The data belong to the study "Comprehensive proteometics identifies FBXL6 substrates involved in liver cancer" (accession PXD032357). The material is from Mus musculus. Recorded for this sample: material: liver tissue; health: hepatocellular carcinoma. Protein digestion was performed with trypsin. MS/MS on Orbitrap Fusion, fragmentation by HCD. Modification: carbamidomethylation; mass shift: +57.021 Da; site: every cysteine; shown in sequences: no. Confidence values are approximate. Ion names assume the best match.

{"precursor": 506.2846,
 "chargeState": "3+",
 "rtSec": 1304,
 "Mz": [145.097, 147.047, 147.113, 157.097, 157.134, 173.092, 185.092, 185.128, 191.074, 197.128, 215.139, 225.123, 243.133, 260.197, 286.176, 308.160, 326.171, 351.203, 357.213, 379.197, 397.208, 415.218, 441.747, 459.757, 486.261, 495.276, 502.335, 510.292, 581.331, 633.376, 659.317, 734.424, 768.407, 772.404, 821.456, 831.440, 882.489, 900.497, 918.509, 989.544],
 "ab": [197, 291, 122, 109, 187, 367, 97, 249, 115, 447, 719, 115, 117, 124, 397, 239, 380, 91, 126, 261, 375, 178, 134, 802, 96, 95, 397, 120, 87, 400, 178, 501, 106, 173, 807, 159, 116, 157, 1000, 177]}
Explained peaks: 147.11 = y1 +K, 260.20 = y2 +I, 502.34 = y3 +K[GG], 633.38 = y4 +M, 734.42 = y5 +T, 821.46 = y6 +S, 918.51 = y7 +P, 459.76 = y7^2, 989.54 = y8 +A, 495.28 = y8^2, 243.13 = b2 +EI, 415.22 = b4 +TA, 900.50 = y7-18, 225.12 = b2-18, 326.17 = b3-18, 397.21 = b4-18, 510.29 = b5-18, 581.33 = b6-18, 215.14 = a2, 145.10 = int. TA-28, 157.10 = int. PS-28, 157.13 = int. AL-28, 173.09 = int. TA, 185.09 = int. PS, 185.13 = int. AL, 286.18 = int. ITA, 357.21 = int. TALA, 659.32 = int. PSTMK[GG], 772.40 = int. PSTMK[GG]I
Candidate: EITALAPSTMK[GG]IK
Probability: 99%
Competing matches: -
Modified residues: a diglycine remnant of ubiquitin on K11 | Molecular formula: C66H117N17O21S | Monoisotopic mass: 1515.8331 Da | Error: -0.7 ppm | Matched intensity: 81% | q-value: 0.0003 | Precursor neutral mass: 1515.832 Da | Order not fixed by the main ion series: E1-I2, T3-A4